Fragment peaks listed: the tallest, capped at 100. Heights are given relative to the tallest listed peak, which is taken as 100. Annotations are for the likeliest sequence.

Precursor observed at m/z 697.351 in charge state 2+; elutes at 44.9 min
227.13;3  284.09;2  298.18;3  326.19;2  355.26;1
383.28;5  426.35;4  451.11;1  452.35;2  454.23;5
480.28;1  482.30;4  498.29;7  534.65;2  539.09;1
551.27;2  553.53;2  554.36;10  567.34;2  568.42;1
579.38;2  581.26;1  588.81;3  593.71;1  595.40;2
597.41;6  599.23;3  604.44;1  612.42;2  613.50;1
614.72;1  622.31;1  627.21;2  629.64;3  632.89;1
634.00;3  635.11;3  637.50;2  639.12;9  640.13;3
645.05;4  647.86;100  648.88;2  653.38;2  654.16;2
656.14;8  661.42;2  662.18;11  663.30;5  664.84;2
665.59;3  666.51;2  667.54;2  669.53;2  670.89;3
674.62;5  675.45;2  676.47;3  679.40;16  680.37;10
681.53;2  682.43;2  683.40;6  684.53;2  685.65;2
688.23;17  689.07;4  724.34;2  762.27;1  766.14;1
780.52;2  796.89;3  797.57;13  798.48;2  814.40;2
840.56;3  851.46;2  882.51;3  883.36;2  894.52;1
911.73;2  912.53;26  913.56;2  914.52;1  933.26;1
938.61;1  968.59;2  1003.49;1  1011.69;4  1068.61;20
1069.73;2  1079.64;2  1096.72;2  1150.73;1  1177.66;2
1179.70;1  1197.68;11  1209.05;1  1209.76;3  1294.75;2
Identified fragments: [(383.28, "b4"), (426.35, "y3"), (482.30, "b5"), (554.36, "y4"), (597.41, "b6"), (639.12, "y11-H2O++"), (647.86, "y11++"), (683.40, "y5"), (684.53, "y5 iso1"), (688.23, "prec-H2O++"), (797.57, "y6"), (798.48, "y6 iso1"), (840.56, "b8"), (912.53, "y7"), (913.56, "y7 iso1"), (1011.69, "y8"), (1068.61, "y9"), (1069.73, "y9 iso1"), (1197.68, "y10"), (1209.76, "b11")]
Likeliest peptide: VPEGVDNEQQIR(+10)
ID confidence: confident
Alternative assignments: none close
Modified residues: a heavy SILAC label on R12
Elemental formula: C51[13C]6H94N14[15N]4O22
Explained intensity: 55%
Bond coverage: 10 of 11
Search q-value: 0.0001
Protein match: Chaperone protein DnaJ (dnaJ, A6QHC2)
Organism: Staphylococcus aureus
Measured neutral mass: 1392.687 Da

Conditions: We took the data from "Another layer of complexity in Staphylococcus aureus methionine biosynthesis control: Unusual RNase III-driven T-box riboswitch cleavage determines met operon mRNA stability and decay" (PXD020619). The sample is from Staphylococcus aureus subsp. aureus str. Newman. The digesting enzyme was trypsin. The spectra were recorded with CID fragmentation. The fragment scans are low resolution (about ±0.5 m/z).